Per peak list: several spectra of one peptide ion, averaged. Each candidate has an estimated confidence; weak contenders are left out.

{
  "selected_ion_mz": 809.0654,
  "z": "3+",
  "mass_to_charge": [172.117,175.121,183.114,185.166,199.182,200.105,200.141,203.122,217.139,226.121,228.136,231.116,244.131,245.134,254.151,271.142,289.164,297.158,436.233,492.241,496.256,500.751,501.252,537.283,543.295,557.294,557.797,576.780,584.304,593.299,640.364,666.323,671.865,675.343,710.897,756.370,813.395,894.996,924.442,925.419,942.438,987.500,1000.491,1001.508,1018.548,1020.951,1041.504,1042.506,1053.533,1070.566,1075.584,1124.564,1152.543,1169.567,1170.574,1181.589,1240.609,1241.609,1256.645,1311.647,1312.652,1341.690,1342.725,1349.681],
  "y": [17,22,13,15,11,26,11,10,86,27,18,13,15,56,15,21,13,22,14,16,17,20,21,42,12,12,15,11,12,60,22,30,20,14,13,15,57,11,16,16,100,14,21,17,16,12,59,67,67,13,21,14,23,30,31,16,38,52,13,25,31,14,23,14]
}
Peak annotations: 175.12 -> y1; 200.11 -> int AQ; 200.14 -> int NL-CO; 217.14 -> a2; 228.14 -> int NL; 244.13 -> int DK; 245.13 -> b2; 271.14 -> int AAQ; 289.16 -> y2; 436.23 -> y3; 492.24 -> b9-H2O++; 537.28 -> y4; 576.78 -> y9-NH3++; 593.30 -> b11++; 666.32 -> y5; 756.37 -> b7-NH3; 813.40 -> y6; 925.42 -> y7-NH3; 942.44 -> y7; 1041.50 -> y8; 1042.51 -> y8 iso1; 1152.54 -> y9-NH3; 1169.57 -> y9; 1170.57 -> y9 iso1; 1240.61 -> y10; 1241.61 -> y10 iso1; 1256.65 -> b12; 1311.65 -> y11; 1312.65 -> y11 iso1
Leading candidate: MLLDKN(deam)GNNLAAQVEFETFNR [likely, 75%]; else MLLDKNGNN(deam)LAAQVEFETFNR [unlikely, 10%]; else MLLDKNGN(deam)NLAAQVEFETFNR [unlikely, 10%]
The site of the modification is ambiguous.
Protein: RNA polymerase-associated protein RapA (rapA, P60240); Taxon: Escherichia coli

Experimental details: Species: Escherichia coli. Peptides were fragmented with HCD.